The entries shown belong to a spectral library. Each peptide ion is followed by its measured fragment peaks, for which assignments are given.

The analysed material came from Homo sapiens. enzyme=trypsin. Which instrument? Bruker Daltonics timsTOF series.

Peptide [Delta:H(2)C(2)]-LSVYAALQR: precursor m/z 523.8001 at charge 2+
180.872   8
209.121   11
209.127   8 = b2-H2O
227.140   4 = b2
228.139   9
243.147   5
263.139   7 = VY internal
296.126   3
303.173   8 = y2
308.196   5 = b3-H2O
326.206   14 = b3
385.226   10
392.233   7
397.132   2
415.200   3
416.263   9 = y3
423.736   12
425.191   5
430.963   5
444.237   6
451.133   3
487.290   18
487.303   24 = y4
489.270   17 = b4
490.296   3
503.313   5
515.298   8
519.290   2
527.269   5
532.310   6
558.334   79 = y5
560.337   14
615.248   5
616.308   6
630.289   5
631.343   3 = b6
662.313   9
671.377   11
686.388   3
694.333   7
704.357   2
705.371   3
714.366   6
721.394   87 = y6
721.420   3
723.388   23
723.410   3
761.435   6
764.466   7
766.398   8
775.352   4
786.403   8
814.528   4
819.438   4
820.442   7
820.465   100 = y7
822.479   10
832.447   5
889.467   3
903.486   2
907.496   2 = y8
908.516   4
917.497   3
933.491   15
Est. probability: 90%